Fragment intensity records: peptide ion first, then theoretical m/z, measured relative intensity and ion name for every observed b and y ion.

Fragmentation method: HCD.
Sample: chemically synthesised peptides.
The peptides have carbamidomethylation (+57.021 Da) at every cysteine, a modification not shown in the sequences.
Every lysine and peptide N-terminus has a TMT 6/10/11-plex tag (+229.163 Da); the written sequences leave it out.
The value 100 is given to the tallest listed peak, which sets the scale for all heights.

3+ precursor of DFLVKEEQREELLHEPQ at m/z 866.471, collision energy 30
(147.076,25) <y1>
(244.129,100) <y2>
(345.197,13) <b1>
(373.172,2) <y3>
(492.266,2) <b2>
(510.231,4) <y4>
(595.863,2) <b6^2>
(605.350,2) <b3>
(639.826,2) <y10^2>
(660.384,4) <b7^2>
(704.418,2) <b4>
(724.414,1) <b8^2>
(802.464,5) <b9^2>
(866.985,28) <b10^2>
(931.507,17) <b11^2>
(988.049,20) <b12^2>
(997.031,2) <y14^2>
(1044.591,30) <b13^2>
(1113.120,24) <b14^2>
(1127.107,2) <y16^2>
(1177.641,47) <b15^2>

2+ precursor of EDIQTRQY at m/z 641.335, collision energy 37
(182.081,7) <y1>
(310.140,6) <y2>
(359.213,15) <b1>
(466.241,7) <y3>
(474.240,100) <b2>
(486.769,45) <b6^2>
(550.799,12) <b7^2>
(567.289,8) <y4>
(587.324,49) <b3>
(695.347,9) <y5>
(715.382,62) <b4>
(808.431,78) <y6>
(816.430,21) <b5>
(923.458,25) <y7>
(972.531,3) <b6>

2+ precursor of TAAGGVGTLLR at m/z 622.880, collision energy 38
(175.119,100) <y1>
(288.203,8) <y2>
(331.218,43) <b1>
(358.227,3) <y7^2>
(401.287,3) <y3>
(402.255,27) <b2>
(473.292,16) <b3>
(530.314,8) <b4>
(559.356,5) <y5>
(587.335,24) <b5>
(658.425,5) <y6>
(686.403,14) <b6>
(715.446,3) <y7>
(743.425,14) <b7>
(772.468,11) <y8>
(843.505,14) <y9>
(844.473,24) <b8>
(914.542,19) <y10>
(957.557,11) <b9>
(1070.641,8) <b10>

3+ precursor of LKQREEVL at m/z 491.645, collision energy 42
(132.102,88) <y1>
(231.170,49) <y2>
(343.254,41) <b1>
(350.760,100) <b2^2>
(414.789,84) <b3^2>
(492.840,22) <b4^2>
(557.361,33) <b5^2>
(565.840,29) <y7^2>
(621.882,63) <b6^2>
(671.416,12) <b7^2>

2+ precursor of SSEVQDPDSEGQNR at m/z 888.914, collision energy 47
(175.119,57) <y1>
(289.162,12) <y2>
(317.202,44) <b1>
(404.234,41) <b2>
(417.220,5) <y3>
(474.242,56) <y4>
(533.277,100) <b3>
(603.284,5) <y5>
(632.345,26) <b4>
(690.317,65) <y6>
(760.404,13) <b5>
(805.344,2) <y7>
(875.431,22) <b6>
(902.396,46) <y8>
(1087.510,1) <b8>